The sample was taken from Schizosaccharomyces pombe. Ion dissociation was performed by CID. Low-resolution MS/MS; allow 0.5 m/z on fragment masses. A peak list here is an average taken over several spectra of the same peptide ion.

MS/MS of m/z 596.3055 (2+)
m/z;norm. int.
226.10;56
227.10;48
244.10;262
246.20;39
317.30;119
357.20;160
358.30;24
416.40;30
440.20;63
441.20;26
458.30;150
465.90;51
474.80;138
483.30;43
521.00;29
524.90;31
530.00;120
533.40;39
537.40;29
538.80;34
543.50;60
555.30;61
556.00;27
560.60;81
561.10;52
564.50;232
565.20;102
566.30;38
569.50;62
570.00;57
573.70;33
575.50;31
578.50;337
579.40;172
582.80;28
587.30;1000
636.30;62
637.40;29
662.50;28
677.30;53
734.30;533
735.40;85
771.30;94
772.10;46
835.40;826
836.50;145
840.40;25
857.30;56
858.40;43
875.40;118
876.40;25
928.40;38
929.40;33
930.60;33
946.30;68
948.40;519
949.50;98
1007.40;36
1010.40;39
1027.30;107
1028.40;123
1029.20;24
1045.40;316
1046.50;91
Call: DQLTGM(+15.99)NVAVK
Probability: 99%
Mods: oxidation on M6; Formula: C49H86N14O18S; Theoretical neutral mass: 1190.5965 Da; Bonds covered: 9 of 10; Protein: Mitogen-activated protein kinase sty1 (sty1, Q09892); Taxon: Schizosaccharomyces pombe; Residues whose order the peaks leave open: M6-N7
Fragment assignments: {"246.20": "y2", "317.30": "y3", "416.40": "y4", "677.30": "y6", "734.30": "y7", "835.40": "y8", "948.40": "y9", "474.80": "y9 2+", "538.80": "y10 2+", "244.10": "b2", "357.20": "b3", "458.30": "b4", "875.40": "b8", "946.30": "b9", "1045.40": "b10", "930.60": "y9-H2O", "226.10": "b2-H2O", "440.20": "b4-H2O", "857.30": "b8-H2O", "928.40": "b9-H2O", "1027.30": "b10-H2O", "1028.40": "b10-NH3", "530.00": "y10-H2O 2+ or y5", "587.30": "precursor-H2O 2+", "358.30": "b3 isotope", "735.40": "y7 isotope", "836.50": "y8 isotope", "876.40": "b8 isotope", "949.50": "y9 isotope", "1046.50": "b10 isotope"}